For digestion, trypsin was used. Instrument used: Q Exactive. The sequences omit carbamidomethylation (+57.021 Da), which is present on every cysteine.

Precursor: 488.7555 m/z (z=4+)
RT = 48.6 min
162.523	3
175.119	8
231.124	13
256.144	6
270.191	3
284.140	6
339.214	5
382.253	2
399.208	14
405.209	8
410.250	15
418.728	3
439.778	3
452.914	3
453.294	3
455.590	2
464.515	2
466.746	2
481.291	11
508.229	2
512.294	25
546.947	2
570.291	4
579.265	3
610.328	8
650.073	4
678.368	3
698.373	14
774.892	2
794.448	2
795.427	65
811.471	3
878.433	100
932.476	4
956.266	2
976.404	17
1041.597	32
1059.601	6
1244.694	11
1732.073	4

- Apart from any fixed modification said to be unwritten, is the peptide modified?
  Yes. On the peptide: phosphorylation on S3.

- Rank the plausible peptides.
  RIS[+79.9663]AAEALKHPWISHR
Match confidence: very strong, 99%

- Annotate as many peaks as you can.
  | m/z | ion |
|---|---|
| 175.119 | y(1)+ |
| 256.144 | internal PW-CO |
| 270.191 | b(2)+ |
| 284.140 | internal PW |
| 339.214 | b(3)-H3PO4+ |
| 399.208 | y(3)+ |
| 410.250 | b(4)-H3PO4+ |
| 466.746 | y(7)++ |
| 481.291 | b(5)-H3PO4+ |
| 508.229 | b(4)+ |
| 512.294 | y(4)+ |
| 570.291 | b(10)-H2O++ |
| 579.265 | b(5)+ |
| 610.328 | b(6)-H3PO4+ |
| 678.368 | y(11)-H2O++ |
| 698.373 | y(5)+ |
| 794.448 | b(8)-H3PO4+ |
| 795.427 | y(6)+ |
| 932.476 | y(7)+ |
| 1059.601 | b(10)-H3PO4+ |
| 1244.694 | y(10)+ |

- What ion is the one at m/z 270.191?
  m/z 270.191 represents b(2)+, namely the first 2 residues (RI), charge 1+.

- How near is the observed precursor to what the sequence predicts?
  The calculated m/z equals 488.7558; accordingly, the error equals -0.6 ppm.

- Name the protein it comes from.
  calcium/calmodulin-dependent protein kinase (LOC113038291, A0A6P6IVJ7, Carassius auratus), residues 340 to 355.